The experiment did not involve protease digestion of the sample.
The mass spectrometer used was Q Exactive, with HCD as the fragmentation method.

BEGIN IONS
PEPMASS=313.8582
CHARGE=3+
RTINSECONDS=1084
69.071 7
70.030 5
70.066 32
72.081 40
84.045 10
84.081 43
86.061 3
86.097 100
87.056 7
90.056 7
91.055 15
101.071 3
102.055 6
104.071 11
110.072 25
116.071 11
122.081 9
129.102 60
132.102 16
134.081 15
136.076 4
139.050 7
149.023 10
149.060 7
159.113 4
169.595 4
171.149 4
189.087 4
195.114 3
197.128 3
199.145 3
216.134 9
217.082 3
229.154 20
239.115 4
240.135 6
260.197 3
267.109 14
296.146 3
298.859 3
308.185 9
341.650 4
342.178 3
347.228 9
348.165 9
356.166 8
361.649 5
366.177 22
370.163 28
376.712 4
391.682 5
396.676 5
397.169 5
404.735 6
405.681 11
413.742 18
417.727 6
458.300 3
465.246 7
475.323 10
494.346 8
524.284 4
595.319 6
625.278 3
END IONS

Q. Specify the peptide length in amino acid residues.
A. Length: 8 residues.

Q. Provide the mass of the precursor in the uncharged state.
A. 938.553 Da [(m/z − 1.00728) × 3].

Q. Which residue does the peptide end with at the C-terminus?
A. Leucine or isoleucine, L/I.

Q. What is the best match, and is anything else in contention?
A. HEVVKSKL
Posterior probability: 99%

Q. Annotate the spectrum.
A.
mz,ion
72.08,imm V
84.05,imm E-H2O
84.08,imm K-NH3
86.10,imm L/I
102.06,imm E
110.07,imm H
132.10,y1
239.12,a2
260.20,y2
267.11,b2
308.19,prec-NH3³⁺
347.23,y3
348.17,b3-H2O
366.18,b3
404.74,b7²⁺
458.30,y4-NH3
465.25,b4
475.32,y4

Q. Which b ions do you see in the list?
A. b2, b3, b4 and b7.

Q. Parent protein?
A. Cadherin-like and PC-esterase domain-containing protein 1 (CPED1, A4D0V7), residues 955 to 962.